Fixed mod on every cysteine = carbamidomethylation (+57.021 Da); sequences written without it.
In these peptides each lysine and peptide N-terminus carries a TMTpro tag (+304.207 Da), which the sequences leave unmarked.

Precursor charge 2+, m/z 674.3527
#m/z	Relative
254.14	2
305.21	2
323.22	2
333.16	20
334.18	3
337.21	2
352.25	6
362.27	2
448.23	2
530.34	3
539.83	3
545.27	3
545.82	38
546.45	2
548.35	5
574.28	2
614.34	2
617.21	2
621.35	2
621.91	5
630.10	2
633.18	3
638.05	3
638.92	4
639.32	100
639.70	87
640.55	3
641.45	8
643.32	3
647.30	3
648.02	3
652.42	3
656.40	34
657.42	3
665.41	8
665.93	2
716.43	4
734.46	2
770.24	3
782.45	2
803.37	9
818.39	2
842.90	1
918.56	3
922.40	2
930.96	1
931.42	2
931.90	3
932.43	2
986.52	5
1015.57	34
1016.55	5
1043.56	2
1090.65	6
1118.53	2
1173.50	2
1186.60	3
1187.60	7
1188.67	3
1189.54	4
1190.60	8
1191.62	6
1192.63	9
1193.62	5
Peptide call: GPAWSPDGTR
Chance of being right: 90%
Monoisotopic mass: 1346.6904 Da | Share of listed intensity explained: 19% | Backbone bonds with an ion: 6 of 9 | From protein: TolB protein (KY5_0227c, A0A291Q171) | Residues: 141-150 | Neutral mass: 1346.691 Da | Residues whose order the peaks leave open: P2-A3, G8-R10
Labelled peaks: y3 333.16, y4 448.23, y5 545.27, y7 818.39, y9 986.52, b1 362.27, b3 530.34, b4 716.43, b5 803.37, b7 1015.57, y6-H2O 614.34, parent-H2O 2+ 665.41, b7 13C 1016.55

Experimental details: organism=Streptomyces formicae. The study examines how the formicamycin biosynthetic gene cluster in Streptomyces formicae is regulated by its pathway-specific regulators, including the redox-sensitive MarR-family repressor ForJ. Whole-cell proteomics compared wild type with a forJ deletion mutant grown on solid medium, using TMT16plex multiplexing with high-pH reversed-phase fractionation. Conditions of this sample: material: whole-cell biomass; medium: SFM agar; time: 5 days growth. The digesting enzyme was trypsin. Note that the data were acquired on Orbitrap Eclipse with CID fragmentation. Fragment tolerance: 0.5 m/z.